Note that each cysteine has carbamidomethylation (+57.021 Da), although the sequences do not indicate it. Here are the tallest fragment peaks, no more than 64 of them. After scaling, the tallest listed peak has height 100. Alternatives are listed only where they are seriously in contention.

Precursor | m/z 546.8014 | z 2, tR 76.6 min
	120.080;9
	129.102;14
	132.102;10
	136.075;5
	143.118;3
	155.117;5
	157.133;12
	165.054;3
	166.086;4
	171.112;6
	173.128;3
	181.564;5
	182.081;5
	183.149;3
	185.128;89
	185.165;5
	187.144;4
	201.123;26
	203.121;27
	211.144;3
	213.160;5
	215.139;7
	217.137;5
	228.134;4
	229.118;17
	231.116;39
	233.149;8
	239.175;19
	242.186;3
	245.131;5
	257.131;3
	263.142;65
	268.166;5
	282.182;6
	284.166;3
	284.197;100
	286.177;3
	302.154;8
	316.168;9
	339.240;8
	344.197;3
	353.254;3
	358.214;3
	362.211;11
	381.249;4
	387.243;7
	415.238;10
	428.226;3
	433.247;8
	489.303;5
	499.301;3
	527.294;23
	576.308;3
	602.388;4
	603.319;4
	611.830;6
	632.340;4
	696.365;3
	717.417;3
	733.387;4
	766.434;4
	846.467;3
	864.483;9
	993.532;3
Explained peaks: 132.102 y1; 233.149 y2; 489.303 y4; 602.388 y5; 717.417 y6; 864.483 y7; 993.532 y8; 229.118 b2; 215.139 y2-H2O; 846.467 y7-H2O; 201.123 a2; 120.080 immonium F
Suggested sequence: VEFDLKQTL
Estimated confidence: 0.99
Mods: none
Formula: C50H81N11O16
Calculated monoisotopic mass: 1091.5863 Da
Intensity explained: 15%
Backbone bonds with an ion: 7 of 8
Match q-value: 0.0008
Protein match: Phenylalanine--tRNA ligase, mitochondrial (FARS2, O95363)
Position in protein: 239-247
Protein's organism: Homo sapiens

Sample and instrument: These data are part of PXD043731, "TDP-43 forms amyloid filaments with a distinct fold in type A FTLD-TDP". Source organism: Homo sapiens. The enzyme used for digestion was chymotrypsin. Data were collected with HCD fragmentation on Orbitrap Eclipse.